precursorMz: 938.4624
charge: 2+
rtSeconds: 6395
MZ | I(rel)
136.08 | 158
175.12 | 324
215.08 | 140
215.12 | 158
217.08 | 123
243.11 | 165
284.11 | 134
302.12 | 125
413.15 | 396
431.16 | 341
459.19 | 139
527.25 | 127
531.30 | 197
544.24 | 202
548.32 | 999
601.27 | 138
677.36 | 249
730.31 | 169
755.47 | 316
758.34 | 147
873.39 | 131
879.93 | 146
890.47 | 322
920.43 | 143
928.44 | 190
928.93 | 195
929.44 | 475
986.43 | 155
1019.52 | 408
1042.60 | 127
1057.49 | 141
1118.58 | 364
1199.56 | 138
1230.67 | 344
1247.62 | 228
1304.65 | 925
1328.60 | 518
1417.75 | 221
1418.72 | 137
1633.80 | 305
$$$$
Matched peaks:
548.32: y4
1304.65: y11
1328.60: b12
1019.52: y8
1118.58: y9
175.12: y1
890.47: y7
677.36: y5
1247.62: y10
1417.75: y12
531.30: y4-NH3
243.11: b2-H2O
136.08: imm Y
758.34: b7
459.19: b4
1199.56: b11
Best match: M[+15.9949]LSE[-18.0106]IGEVENVEPYIR [outside chance, 20%]; else M[+15.9949]LS[-18.0106]EIGEVENVEPYIR [outside chance, 15%]
These differ only in where the modification sits.
Precursor neutral mass: 1874.910 Da

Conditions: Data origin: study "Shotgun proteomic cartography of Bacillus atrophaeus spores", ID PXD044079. Species: Bacillus atrophaeus ATCC 9372. Sample details: strain: ATCC 9372; material: spores; extract: SDS-PAGE single band, trypsin digest. For digestion, trypsin was used. The instrument in this experiment was Q Exactive HF.